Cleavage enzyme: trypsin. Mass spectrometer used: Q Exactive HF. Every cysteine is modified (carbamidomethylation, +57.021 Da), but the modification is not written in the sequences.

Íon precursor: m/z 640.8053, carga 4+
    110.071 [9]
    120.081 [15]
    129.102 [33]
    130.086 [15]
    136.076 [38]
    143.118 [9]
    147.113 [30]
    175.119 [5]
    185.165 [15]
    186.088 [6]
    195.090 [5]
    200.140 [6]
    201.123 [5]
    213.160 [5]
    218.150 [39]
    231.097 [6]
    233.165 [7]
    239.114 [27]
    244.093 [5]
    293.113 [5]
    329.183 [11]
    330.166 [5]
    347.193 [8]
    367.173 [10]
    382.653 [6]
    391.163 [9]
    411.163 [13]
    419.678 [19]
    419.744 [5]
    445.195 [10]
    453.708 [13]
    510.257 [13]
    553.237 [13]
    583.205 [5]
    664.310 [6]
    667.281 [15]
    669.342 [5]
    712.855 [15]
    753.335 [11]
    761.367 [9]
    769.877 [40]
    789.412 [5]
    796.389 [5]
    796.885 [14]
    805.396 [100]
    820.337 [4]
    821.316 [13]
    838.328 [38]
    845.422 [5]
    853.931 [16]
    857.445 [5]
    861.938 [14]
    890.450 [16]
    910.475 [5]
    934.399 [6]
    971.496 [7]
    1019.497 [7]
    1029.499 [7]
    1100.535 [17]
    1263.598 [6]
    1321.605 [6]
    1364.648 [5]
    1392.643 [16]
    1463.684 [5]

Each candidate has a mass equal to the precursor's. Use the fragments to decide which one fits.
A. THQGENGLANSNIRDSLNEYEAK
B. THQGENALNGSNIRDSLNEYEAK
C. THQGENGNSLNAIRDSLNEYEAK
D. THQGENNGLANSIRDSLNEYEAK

The answer is D.

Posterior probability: 99%
Identified fragments: y1 147.113, y2 218.150, y3 347.193, y4 510.257, y6 753.335, y11++ 669.342, y12++ 712.855, y13++ 769.877, y14++ 805.396, y15++ 861.938, y16++ 890.450, b2 239.114, b3 367.173, b5 553.237, b6 667.281, b7++ 391.163, b8++ 419.678, y1-H2O 129.102, y1-NH3 130.086, y2-H2O 200.140, y2-NH3 201.123, y3-H2O 329.183, y3-NH3 330.166, y13-NH3++ 761.367, y14-H2O++ 796.389, y14-NH3++ 796.885, b7-NH3++ 382.653, b8-H2O 820.337, b8-NH3 821.316, b8-NH3++ 411.163, b9-NH3 934.399, int. QG 186.088, int. EN 244.093, int. EY 293.113, imm H 110.071, imm Y 136.076